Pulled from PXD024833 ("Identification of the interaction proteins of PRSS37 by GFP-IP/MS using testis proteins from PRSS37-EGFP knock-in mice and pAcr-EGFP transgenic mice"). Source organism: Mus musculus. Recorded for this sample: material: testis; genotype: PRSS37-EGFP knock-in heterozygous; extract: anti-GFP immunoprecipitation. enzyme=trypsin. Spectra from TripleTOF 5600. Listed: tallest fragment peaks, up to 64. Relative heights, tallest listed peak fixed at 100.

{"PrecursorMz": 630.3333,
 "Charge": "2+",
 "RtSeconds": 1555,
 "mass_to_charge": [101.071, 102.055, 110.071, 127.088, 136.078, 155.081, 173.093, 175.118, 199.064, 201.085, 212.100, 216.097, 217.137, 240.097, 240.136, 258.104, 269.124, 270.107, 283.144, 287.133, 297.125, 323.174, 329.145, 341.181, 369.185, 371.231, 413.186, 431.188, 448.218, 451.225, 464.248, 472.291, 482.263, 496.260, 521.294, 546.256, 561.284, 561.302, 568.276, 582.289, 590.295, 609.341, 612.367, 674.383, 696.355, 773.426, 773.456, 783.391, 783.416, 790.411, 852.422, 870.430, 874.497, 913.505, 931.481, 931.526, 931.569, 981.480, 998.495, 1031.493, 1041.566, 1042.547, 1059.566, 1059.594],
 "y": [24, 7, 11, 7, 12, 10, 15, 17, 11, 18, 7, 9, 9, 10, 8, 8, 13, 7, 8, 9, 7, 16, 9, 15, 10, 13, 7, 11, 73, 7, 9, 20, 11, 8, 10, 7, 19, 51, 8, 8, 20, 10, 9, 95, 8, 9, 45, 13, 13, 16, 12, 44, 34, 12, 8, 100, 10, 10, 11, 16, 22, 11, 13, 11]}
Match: AEQGTVLIGSER
P(correct): 99%
Chemical formula: C52H90N16O20
Calculated mass: 1258.6517 Da
Precursor error: +0.3 ppm
Matched intensity: 55%
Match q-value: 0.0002
Species: Mus musculus
Precursor neutral mass: 1258.652 Da
Residues whose order the peaks leave open: A1-E2, G9-E11
Interpreted peaks: y1+ = 175.118; y4+ = 448.218; y5+ = 561.302; y6+ = 674.383; y7+ = 773.456; y8+ = 874.497; y9+ = 931.526; y10+ = 1059.566; b2+ = 201.085; b3+ = 329.145; y2-NH3+ = 287.133; y4-NH3+ = 431.188; y9-H2O+ = 913.505; y10-H2O+ = 1041.566; y10-NH3+ = 1042.547; y10-H2O++ = 521.294; b6-H2O+ = 568.276; a2+ = 173.093; GTVL internal = 371.231; immonium Q = 101.071; immonium E = 102.055